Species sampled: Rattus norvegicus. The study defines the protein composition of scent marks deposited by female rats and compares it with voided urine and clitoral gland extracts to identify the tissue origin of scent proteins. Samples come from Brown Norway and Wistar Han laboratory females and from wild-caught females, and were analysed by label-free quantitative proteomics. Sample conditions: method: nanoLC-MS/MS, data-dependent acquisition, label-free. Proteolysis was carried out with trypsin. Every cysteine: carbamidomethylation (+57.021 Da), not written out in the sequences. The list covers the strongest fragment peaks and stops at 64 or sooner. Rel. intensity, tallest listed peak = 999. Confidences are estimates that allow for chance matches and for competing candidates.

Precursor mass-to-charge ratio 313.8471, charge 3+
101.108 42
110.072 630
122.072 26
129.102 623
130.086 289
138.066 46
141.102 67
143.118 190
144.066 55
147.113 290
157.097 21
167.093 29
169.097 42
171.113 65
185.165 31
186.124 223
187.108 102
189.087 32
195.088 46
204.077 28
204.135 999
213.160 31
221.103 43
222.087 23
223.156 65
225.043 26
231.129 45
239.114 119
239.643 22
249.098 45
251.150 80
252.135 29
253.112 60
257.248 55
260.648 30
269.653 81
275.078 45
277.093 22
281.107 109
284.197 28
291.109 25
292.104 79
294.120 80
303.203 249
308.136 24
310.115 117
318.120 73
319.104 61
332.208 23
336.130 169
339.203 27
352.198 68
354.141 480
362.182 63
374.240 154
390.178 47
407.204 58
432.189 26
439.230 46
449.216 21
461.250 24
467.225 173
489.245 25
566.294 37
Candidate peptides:
1. DTHLVAVGK	0.99
Molecular formula: C41H70N12O13 | Share of listed intensity explained: 76% | Precursor neutral mass: 938.519 Da | Order not shown by the fragments: D1-H3
Peak annotations: 101.11: imm K, 110.07: imm H, 129.10: y1-H2O, 130.09: y1-NH3, 143.12: internal-VA-CO, 147.11: y1, 157.10: internal-VG, 171.11: internal-VA, 185.17: internal-LV-CO, 186.12: y2-H2O, 187.11: y2-NH3, 189.09: a2, 204.14: y2, 213.16: internal-LV, 221.10: internal-TH-H2O, 223.16: internal-HL-CO, 239.11: internal-TH, 251.15: internal-HL, 284.20: internal-LVA, 303.20: y3, 336.13: b3-H2O, 352.20: internal-THL, 354.14: b3, 374.24: y4, 439.23: a4, 449.22: b4-H2O, 467.23: b4, 566.29: b5